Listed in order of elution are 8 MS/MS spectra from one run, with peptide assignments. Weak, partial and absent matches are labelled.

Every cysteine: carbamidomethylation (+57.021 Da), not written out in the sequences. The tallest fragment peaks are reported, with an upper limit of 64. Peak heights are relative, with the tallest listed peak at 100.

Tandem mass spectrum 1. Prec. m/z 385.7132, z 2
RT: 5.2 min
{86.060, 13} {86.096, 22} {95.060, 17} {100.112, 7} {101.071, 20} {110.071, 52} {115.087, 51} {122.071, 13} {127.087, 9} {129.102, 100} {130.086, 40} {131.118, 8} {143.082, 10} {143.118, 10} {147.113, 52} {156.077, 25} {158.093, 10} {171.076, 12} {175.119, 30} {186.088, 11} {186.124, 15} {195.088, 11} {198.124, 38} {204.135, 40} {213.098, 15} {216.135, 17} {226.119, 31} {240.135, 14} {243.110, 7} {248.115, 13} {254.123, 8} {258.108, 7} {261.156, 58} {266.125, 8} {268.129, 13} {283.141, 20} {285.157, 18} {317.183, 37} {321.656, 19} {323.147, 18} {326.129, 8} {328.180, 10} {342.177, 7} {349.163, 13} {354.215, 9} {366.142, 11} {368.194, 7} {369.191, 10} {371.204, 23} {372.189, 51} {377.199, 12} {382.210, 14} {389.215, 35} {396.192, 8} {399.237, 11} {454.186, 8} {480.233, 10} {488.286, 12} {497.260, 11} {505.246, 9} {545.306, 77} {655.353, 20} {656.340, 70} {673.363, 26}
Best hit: PQGVQGGK
Conf.: secure
Runners-up: nothing close
Fragment annotation:
{86.060, 13} [?] {86.096, 22} [?] {95.060, 17} [?] {100.112, 7} [?] {101.071, 20} [imm Q] {110.071, 52} [?] {115.087, 51} [?] {122.071, 13} [?] {127.087, 9} [?] {129.102, 100} [y1-H2O] {130.086, 40} [y1-NH3] {131.118, 8} [?] {143.082, 10} [?] {143.118, 10} [?] {147.113, 52} [y1] {156.077, 25} [?] {158.093, 10} [internal QG-CO] {171.076, 12} [?] {175.119, 30} [?] {186.088, 11} [internal QG] {186.124, 15} [y2-H2O] {195.088, 11} [?] {198.124, 38} [a2] {204.135, 40} [y2] {213.098, 15} [?] {216.135, 17} [?] {226.119, 31} [b2] {240.135, 14} [?] {243.110, 7} [internal QGG] {248.115, 13} [?] {254.123, 8} [?] {258.108, 7} [?] {261.156, 58} [y3] {266.125, 8} [?] {268.129, 13} [?] {283.141, 20} [b3] {285.157, 18} [internal QGV] {317.183, 37} [?] {321.656, 19} [?] {323.147, 18} [?] {326.129, 8} [?] {328.180, 10} [?] {342.177, 7} [internal GVQG] {349.163, 13} [?] {354.215, 9} [a4] {366.142, 11} [?] {368.194, 7} [?] {369.191, 10} [?] {371.204, 23} [y4-H2O] {372.189, 51} [y4-NH3] {377.199, 12} [parent-NH3^2+] {382.210, 14} [b4] {389.215, 35} [y4] {396.192, 8} [?] {399.237, 11} [?] {454.186, 8} [?] {480.233, 10} [?] {488.286, 12} [y5] {497.260, 11} [?] {505.246, 9} [?] {545.306, 77} [y6] {655.353, 20} [?] {656.340, 70} [y7-NH3] {673.363, 26} [y7]

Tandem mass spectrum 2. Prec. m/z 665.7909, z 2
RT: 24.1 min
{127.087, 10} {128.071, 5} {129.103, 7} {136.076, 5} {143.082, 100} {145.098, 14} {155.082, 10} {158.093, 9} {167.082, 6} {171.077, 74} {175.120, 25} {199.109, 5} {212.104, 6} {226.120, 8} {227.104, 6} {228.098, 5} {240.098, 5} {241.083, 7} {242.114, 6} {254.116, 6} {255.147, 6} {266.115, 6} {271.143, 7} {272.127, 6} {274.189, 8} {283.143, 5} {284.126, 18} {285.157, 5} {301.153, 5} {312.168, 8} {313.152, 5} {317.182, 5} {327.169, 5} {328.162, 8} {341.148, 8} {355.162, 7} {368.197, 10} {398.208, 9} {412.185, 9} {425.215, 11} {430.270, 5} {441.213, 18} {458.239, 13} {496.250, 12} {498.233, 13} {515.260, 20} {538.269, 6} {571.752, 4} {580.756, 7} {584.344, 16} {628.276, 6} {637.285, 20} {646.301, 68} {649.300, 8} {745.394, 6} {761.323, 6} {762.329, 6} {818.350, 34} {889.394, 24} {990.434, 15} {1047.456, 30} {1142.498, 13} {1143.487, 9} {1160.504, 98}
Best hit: GP[Oxidation]P[Oxidation]GTAGDMGP[Oxidation]P[Oxidation]GR
Conf.: favoured
Runners-up: nothing close
Fragment annotation:
{127.087, 10} [?] {128.071, 5} [?] {129.103, 7} [?] {136.076, 5} [?] {143.082, 100} [a2] {145.098, 14} [?] {155.082, 10} [?] {158.093, 9} [y1-NH3] {167.082, 6} [?] {171.077, 74} [b2] {175.120, 25} [y1] {199.109, 5} [internal P[Oxidation]P[Oxidation]-CO] {212.104, 6} [?] {226.120, 8} [?] {227.104, 6} [internal P[Oxidation]P[Oxidation]] {228.098, 5} [?] {240.098, 5} [?] {241.083, 7} [?] {242.114, 6} [?] {254.116, 6} [internal P[Oxidation]GT-H2O] {255.147, 6} [?] {266.115, 6} [b3-H2O] {271.143, 7} [?] {272.127, 6} [internal P[Oxidation]GT] {274.189, 8} [?] {283.143, 5} [?] {284.126, 18} [b3] {285.157, 5} [?] {301.153, 5} [?] {312.168, 8} [?] {313.152, 5} [a4] {317.182, 5} [?] {327.169, 5} [?] {328.162, 8} [y3-NH3] {341.148, 8} [b4] {355.162, 7} [?] {368.197, 10} [?] {398.208, 9} [?] {412.185, 9} [?] {425.215, 11} [?] {430.270, 5} [?] {441.213, 18} [y4-NH3] {458.239, 13} [y4] {496.250, 12} [?] {498.233, 13} [y5-NH3] {515.260, 20} [y5] {538.269, 6} [?] {571.752, 4} [y12-H2O^2+] {580.756, 7} [y12^2+] {584.344, 16} [?] {628.276, 6} [y13-H2O^2+] {637.285, 20} [y13^2+] {646.301, 68} [y6] {649.300, 8} [?] {745.394, 6} [?] {761.323, 6} [y7] {762.329, 6} [?] {818.350, 34} [y8] {889.394, 24} [y9] {990.434, 15} [y10] {1047.456, 30} [y11] {1142.498, 13} [y12-H2O] {1143.487, 9} [y12-NH3] {1160.504, 98} [y12]

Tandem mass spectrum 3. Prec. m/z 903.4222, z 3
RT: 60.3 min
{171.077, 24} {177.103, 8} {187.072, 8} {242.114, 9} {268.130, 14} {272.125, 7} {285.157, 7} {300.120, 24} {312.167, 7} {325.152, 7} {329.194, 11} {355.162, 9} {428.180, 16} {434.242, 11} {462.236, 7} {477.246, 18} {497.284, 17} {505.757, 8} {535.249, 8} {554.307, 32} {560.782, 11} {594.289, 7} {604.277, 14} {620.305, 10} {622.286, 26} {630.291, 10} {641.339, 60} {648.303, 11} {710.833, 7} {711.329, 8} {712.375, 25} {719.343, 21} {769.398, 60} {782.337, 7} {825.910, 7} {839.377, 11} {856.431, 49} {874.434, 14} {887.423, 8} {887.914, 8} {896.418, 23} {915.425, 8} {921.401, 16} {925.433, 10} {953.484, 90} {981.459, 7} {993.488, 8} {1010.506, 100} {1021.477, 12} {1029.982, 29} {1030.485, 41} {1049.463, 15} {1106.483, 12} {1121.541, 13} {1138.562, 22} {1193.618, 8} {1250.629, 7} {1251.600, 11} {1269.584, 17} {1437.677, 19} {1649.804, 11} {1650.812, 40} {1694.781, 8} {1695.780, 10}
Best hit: unassigned

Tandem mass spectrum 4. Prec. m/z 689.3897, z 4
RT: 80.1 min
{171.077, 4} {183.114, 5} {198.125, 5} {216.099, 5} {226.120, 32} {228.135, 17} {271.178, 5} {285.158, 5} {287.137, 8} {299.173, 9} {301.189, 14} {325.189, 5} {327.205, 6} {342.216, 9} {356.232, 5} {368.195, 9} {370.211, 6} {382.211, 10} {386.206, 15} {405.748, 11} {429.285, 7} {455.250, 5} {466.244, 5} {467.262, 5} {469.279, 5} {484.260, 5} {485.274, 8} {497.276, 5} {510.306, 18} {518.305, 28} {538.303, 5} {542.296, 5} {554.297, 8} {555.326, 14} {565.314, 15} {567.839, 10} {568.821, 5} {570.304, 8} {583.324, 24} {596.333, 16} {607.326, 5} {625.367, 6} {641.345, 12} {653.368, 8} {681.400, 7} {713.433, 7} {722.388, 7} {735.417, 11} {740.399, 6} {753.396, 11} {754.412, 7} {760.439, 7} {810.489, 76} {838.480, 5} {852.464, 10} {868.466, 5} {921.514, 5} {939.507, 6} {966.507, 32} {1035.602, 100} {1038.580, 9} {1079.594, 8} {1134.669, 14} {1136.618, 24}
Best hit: AGAGLGGVP[Oxidation]GVGGLGVSAGAVVPQPGAGVKPGK
Conf.: favoured
Runners-up: nothing close
Fragment annotation:
{171.077, 4} [internal P[Oxidation]G] {183.114, 5} [?] {198.125, 5} [internal PQ-CO] {216.099, 5} [internal SAG] {226.120, 32} [internal PQ] {228.135, 17} [internal GLG] {271.178, 5} [?] {285.158, 5} [internal GLGG] {287.137, 8} [internal SAGA] {299.173, 9} [internal GAGL] {301.189, 14} [y3] {325.189, 5} [internal VPQ] {327.205, 6} [internal LGGV] {342.216, 9} [a5] {356.232, 5} [internal AGVK] {368.195, 9} [?] {370.211, 6} [b5] {382.211, 10} [internal PGAGV] {386.206, 15} [?] {405.748, 11} [y9^2+] {429.285, 7} [y4] {455.250, 5} [?] {466.244, 5} [b7-H2O] {467.262, 5} [?] {469.279, 5} [?] {484.260, 5} [b7] {485.274, 8} [?] {497.276, 5} [internal P[Oxidation]GVGGL] {510.306, 18} [internal PGAGVK] {518.305, 28} [y11^2+] {538.303, 5} [?] {542.296, 5} [?] {554.297, 8} [?] {555.326, 14} [a8] {565.314, 15} [b8-H2O] {567.839, 10} [y12^2+] {568.821, 5} [?] {570.304, 8} [?] {583.324, 24} [b8] {596.333, 16} [?] {607.326, 5} [?] {625.367, 6} [?] {641.345, 12} [?] {653.368, 8} [?] {681.400, 7} [y15^2+] {713.433, 7} [y8] {722.388, 7} [?] {735.417, 11} [?] {740.399, 6} [?] {753.396, 11} [b10] {754.412, 7} [?] {760.439, 7} [y17^2+] {810.489, 76} [y9] {838.480, 5} [y19^2+] {852.464, 10} [b11] {868.466, 5} [?] {921.514, 5} [y10-NH3] {939.507, 6} [?] {966.507, 32} [b13] {1035.602, 100} [y11] {1038.580, 9} [?] {1079.594, 8} [b14] {1134.669, 14} [y12] {1136.618, 24} [b15]

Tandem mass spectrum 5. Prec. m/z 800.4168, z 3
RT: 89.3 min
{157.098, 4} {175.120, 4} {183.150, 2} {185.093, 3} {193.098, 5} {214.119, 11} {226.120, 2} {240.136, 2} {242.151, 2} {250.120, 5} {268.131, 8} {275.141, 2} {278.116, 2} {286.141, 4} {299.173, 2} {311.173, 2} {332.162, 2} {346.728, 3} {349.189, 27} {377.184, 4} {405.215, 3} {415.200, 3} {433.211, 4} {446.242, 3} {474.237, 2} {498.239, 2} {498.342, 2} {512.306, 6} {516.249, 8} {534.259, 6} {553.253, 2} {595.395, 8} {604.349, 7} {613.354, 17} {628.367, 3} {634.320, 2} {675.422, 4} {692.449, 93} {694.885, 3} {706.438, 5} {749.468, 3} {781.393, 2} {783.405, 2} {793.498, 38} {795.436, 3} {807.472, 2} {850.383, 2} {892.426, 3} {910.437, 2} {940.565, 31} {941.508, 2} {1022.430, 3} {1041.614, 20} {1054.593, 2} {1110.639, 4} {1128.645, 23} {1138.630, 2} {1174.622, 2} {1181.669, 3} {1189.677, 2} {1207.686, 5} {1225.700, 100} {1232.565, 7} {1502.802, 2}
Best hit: KIESINQQLLPLGN[Deamidated]ISDNMDR
Conf.: outside chance
Runners-up: nothing close
Fragment annotation:
{157.098, 4} [?] {175.120, 4} [y1] {183.150, 2} [?] {185.093, 3} [?] {193.098, 5} [?] {214.119, 11} [?] {226.120, 2} [?] {240.136, 2} [?] {242.151, 2} [?] {250.120, 5} [?] {268.131, 8} [?] {275.141, 2} [?] {278.116, 2} [?] {286.141, 4} [?] {299.173, 2} [?] {311.173, 2} [?] {332.162, 2} [?] {346.728, 3} [?] {349.189, 27} [?] {377.184, 4} [?] {405.215, 3} [?] {415.200, 3} [?] {433.211, 4} [?] {446.242, 3} [?] {474.237, 2} [?] {498.239, 2} [?] {498.342, 2} [?] {512.306, 6} [?] {516.249, 8} [?] {534.259, 6} [?] {553.253, 2} [?] {595.395, 8} [?] {604.349, 7} [?] {613.354, 17} [?] {628.367, 3} [?] {634.320, 2} [?] {675.422, 4} [?] {692.449, 93} [?] {694.885, 3} [?] {706.438, 5} [?] {749.468, 3} [?] {781.393, 2} [?] {783.405, 2} [?] {793.498, 38} [?] {795.436, 3} [b7-H2O] {807.472, 2} [?] {850.383, 2} [y7] {892.426, 3} [?] {910.437, 2} [?] {940.565, 31} [?] {941.508, 2} [b8] {1022.430, 3} [y9] {1041.614, 20} [?] {1054.593, 2} [b9] {1110.639, 4} [?] {1128.645, 23} [?] {1138.630, 2} [?] {1174.622, 2} [?] {1181.669, 3} [?] {1189.677, 2} [?] {1207.686, 5} [?] {1225.700, 100} [?] {1232.565, 7} [y11] {1502.802, 2} [?]

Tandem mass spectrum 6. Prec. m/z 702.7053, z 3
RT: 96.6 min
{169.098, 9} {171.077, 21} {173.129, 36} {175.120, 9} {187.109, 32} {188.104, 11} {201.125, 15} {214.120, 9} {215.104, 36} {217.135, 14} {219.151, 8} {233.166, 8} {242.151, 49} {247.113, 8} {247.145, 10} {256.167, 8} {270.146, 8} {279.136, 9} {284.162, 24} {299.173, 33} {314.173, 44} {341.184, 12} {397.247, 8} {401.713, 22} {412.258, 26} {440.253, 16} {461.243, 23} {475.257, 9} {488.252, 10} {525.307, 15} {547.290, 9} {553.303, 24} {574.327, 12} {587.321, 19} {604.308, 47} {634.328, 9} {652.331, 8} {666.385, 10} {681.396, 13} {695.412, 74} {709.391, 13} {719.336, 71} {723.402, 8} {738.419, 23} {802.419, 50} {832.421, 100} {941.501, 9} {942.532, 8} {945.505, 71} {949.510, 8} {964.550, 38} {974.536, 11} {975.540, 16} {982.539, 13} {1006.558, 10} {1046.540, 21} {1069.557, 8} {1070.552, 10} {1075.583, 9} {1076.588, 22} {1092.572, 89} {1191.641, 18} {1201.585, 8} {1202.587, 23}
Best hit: ATPAFTAVLTSPFPASGM[Oxidation]PVK
Conf.: uncertain
Runners-up: ATPAFTAVLTSPFPASGMP[Oxidation]VK (outside chance)
The site of the modification is ambiguous.
Fragment annotation (top candidate):
{169.098, 9} [?] {171.077, 21} [?] {173.129, 36} [?] {175.120, 9} [?] {187.109, 32} [?] {188.104, 11} [?] {201.125, 15} [?] {214.120, 9} [?] {215.104, 36} [?] {217.135, 14} [?] {219.151, 8} [?] {233.166, 8} [?] {242.151, 49} [a3] {247.113, 8} [?] {247.145, 10} [?] {256.167, 8} [?] {270.146, 8} [b3] {279.136, 9} [?] {284.162, 24} [?] {299.173, 33} [?] {314.173, 44} [?] {341.184, 12} [b4] {397.247, 8} [?] {401.713, 22} [y8^2+] {412.258, 26} [?] {440.253, 16} [?] {461.243, 23} [?] {475.257, 9} [?] {488.252, 10} [b5] {525.307, 15} [?] {547.290, 9} [y5] {553.303, 24} [?] {574.327, 12} [?] {587.321, 19} [?] {604.308, 47} [?] {634.328, 9} [y6] {652.331, 8} [?] {666.385, 10} [?] {681.396, 13} [?] {695.412, 74} [?] {709.391, 13} [?] {719.336, 71} [?] {723.402, 8} [?] {738.419, 23} [y8-CH4SO] {802.419, 50} [y8] {832.421, 100} [?] {941.501, 9} [?] {942.532, 8} [?] {945.505, 71} [?] {949.510, 8} [?] {964.550, 38} [?] {974.536, 11} [?] {975.540, 16} [?] {982.539, 13} [y10-CH4SO] {1006.558, 10} [?] {1046.540, 21} [y10] {1069.557, 8} [?] {1070.552, 10} [?] {1075.583, 9} [?] {1076.588, 22} [?] {1092.572, 89} [?] {1191.641, 18} [?] {1201.585, 8} [?] {1202.587, 23} [?]

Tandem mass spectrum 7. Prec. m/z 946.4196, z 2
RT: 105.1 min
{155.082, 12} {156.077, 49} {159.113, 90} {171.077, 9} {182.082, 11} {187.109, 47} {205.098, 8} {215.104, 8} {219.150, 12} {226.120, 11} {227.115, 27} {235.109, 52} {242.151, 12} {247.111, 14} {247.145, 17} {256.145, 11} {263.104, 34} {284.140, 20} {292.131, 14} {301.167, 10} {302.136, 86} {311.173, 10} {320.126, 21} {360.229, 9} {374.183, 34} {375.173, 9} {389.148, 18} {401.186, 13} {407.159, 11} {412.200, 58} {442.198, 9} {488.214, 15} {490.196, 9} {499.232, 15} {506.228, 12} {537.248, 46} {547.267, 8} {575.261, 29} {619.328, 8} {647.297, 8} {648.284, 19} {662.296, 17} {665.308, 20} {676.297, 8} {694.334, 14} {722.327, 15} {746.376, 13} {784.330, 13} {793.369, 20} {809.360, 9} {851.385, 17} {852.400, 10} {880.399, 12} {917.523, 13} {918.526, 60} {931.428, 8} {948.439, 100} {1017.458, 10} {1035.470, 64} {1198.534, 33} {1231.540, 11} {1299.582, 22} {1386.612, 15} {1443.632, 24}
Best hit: SVDFGSTYSPWQYFAH
Conf.: secure
Runners-up: nothing close
Fragment annotation:
{155.082, 12} [?] {156.077, 49} [y1] {159.113, 90} [a2] {171.077, 9} [?] {182.082, 11} [?] {187.109, 47} [b2] {205.098, 8} [internal FG] {215.104, 8} [internal VD] {219.150, 12} [?] {226.120, 11} [?] {227.115, 27} [y2] {235.109, 52} [internal DF-CO] {242.151, 12} [?] {247.111, 14} [?] {247.145, 17} [?] {256.145, 11} [internal PW-CO] {263.104, 34} [internal DF] {284.140, 20} [internal PW] {292.131, 14} [internal QY] {301.167, 10} [?] {302.136, 86} [b3] {311.173, 10} [?] {320.126, 21} [internal DFG] {360.229, 9} [?] {374.183, 34} [y3] {375.173, 9} [?] {389.148, 18} [?] {401.186, 13} [?] {407.159, 11} [internal DFGS] {412.200, 58} [internal PWQ] {442.198, 9} [?] {488.214, 15} [b5-H2O] {490.196, 9} [?] {499.232, 15} [internal SPWQ] {506.228, 12} [b5] {537.248, 46} [y4] {547.267, 8} [?] {575.261, 29} [internal PWQY] {619.328, 8} [?] {647.297, 8} [?] {648.284, 19} [y5-NH3] {662.296, 17} [?] {665.308, 20} [y5] {676.297, 8} [b7-H2O] {694.334, 14} [?] {722.327, 15} [y12^2+] {746.376, 13} [?] {784.330, 13} [?] {793.369, 20} [internal PWQYFA] {809.360, 9} [?] {851.385, 17} [y6] {852.400, 10} [?] {880.399, 12} [?] {917.523, 13} [?] {918.526, 60} [?] {931.428, 8} [?] {948.439, 100} [y7] {1017.458, 10} [y8-H2O] {1035.470, 64} [y8] {1198.534, 33} [y9] {1231.540, 11} [?] {1299.582, 22} [y10] {1386.612, 15} [y11] {1443.632, 24} [y12]

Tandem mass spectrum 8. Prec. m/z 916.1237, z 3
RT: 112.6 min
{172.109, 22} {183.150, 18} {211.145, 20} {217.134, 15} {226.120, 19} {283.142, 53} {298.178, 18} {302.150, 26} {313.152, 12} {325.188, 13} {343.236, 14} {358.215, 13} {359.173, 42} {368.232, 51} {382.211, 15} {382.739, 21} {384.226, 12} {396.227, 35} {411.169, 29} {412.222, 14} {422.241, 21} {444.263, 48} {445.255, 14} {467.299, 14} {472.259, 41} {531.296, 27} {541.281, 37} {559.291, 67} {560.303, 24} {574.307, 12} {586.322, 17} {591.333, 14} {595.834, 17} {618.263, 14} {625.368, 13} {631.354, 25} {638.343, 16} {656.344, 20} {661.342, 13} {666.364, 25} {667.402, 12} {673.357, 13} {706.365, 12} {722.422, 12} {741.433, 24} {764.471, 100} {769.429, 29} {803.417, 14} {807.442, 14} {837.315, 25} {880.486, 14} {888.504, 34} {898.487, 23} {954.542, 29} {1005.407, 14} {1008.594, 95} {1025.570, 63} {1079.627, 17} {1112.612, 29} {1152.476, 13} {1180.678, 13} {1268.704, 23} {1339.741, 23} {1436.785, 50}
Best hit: N[Deamidated]GGPAYEM[Oxidation]PAFTAELTAPFPPVGAPVK
Conf.: uncertain
Runners-up: N[Deamidated]GGP[Oxidation]AYEMPAFTAELTAPFPPVGAPVK (outside chance)
The site of the modification is ambiguous.
Fragment annotation (top candidate):
{172.109, 22} [?] {183.150, 18} [?] {211.145, 20} [?] {217.134, 15} [?] {226.120, 19} [internal GPA] {283.142, 53} [internal GGPA] {298.178, 18} [?] {302.150, 26} [?] {313.152, 12} [?] {325.188, 13} [internal PVGA] {343.236, 14} [y3] {358.215, 13} [?] {359.173, 42} [?] {368.232, 51} [?] {382.211, 15} [?] {382.739, 21} [y8^2+] {384.226, 12} [?] {396.227, 35} [?] {411.169, 29} [?] {412.222, 14} [?] {422.241, 21} [internal PPVGA] {444.263, 48} [?] {445.255, 14} [?] {467.299, 14} [?] {472.259, 41} [?] {531.296, 27} [?] {541.281, 37} [?] {559.291, 67} [?] {560.303, 24} [?] {574.307, 12} [?] {586.322, 17} [?] {591.333, 14} [?] {595.834, 17} [?] {618.263, 14} [?] {625.368, 13} [?] {631.354, 25} [?] {638.343, 16} [?] {656.344, 20} [?] {661.342, 13} [?] {666.364, 25} [?] {667.402, 12} [?] {673.357, 13} [?] {706.365, 12} [?] {722.422, 12} [?] {741.433, 24} [?] {764.471, 100} [y8] {769.429, 29} [?] {803.417, 14} [?] {807.442, 14} [?] {837.315, 25} [b8] {880.486, 14} [?] {888.504, 34} [?] {898.487, 23} [y18-NH3^2+] {954.542, 29} [?] {1005.407, 14} [b10] {1008.594, 95} [y10] {1025.570, 63} [?] {1079.627, 17} [y11] {1112.612, 29} [?] {1152.476, 13} [b11] {1180.678, 13} [y12] {1268.704, 23} [?] {1339.741, 23} [?] {1436.785, 50} [?]

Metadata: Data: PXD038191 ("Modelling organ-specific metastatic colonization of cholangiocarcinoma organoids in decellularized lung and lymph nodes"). The sample was sourced from Homo sapiens. Conditions of this sample: material: decellularized lung tissue. The proteins underwent trypsin digestion. Acquisition details: instrument Orbitrap Fusion Lumos, fragmentation HCD.